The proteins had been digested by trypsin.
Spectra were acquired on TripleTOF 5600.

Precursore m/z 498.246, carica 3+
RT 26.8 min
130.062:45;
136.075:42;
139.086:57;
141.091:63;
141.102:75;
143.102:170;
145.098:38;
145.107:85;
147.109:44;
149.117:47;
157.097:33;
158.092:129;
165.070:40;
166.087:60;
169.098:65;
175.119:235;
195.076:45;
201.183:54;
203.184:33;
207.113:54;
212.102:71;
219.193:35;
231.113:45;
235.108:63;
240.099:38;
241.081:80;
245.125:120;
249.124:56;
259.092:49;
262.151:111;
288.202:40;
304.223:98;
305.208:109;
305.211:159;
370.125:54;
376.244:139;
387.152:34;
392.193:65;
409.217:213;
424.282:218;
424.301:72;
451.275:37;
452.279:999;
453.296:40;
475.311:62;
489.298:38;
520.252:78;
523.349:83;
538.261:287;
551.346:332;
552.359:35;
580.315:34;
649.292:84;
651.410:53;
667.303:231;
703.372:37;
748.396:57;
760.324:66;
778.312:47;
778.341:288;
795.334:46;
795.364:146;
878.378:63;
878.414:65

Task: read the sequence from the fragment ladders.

The precursor at m/z 498.246, charge 3+, has a neutral mass of 1491.716 Da.

We read the y series from the C-terminus, starting from water plus a proton (19.018):
y1 175.119: +156.101 = R
y2 262.151: +87.032 = S
y3 409.217: +147.066 = F
y4 538.261: +129.044 = E
y5 667.303: +129.042 = E
y6 795.364: +128.061 = Q
Gap from the last y ion to MH+: 697.36 = a stretch of undetermined residues

b-ion series, N-terminus onward, starting at 1.007 (a proton):
b1 452.279: +451.272 = F with the terminal +304.21
b2 551.346: +99.067 = V

b 551.346 plus y 795.364 differs from the neutral mass plus two protons by 147.02 = M(+15.99)

The matched sequence, [iTRAQ8plex]-FVM[Oxidation]QEEFSR, has a theoretical mass of 1491.733 Da.

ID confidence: almost certain, 99%
Peak identities:
- y(1)-NH3, 158.09
- y(1), 175.12
- internal-FS-CO, 207.11
- internal-FS, 235.11
- internal-EE-H2O, 241.08
- y(2)-NH3, 245.13
- internal-EE, 259.09
- y(2), 262.15
- intact tag, 305.21
- internal-QEE, 387.15
- y(3)-NH3, 392.19
- y(3), 409.22
- a(1), 424.28
- b(1), 452.28
- y(4)-H2O, 520.25
- a(2), 523.35
- y(4), 538.26
- b(2), 551.35
- y(5)-H2O, 649.29
- y(5), 667.30
- y(6)-NH3, 778.34
- y(6), 795.36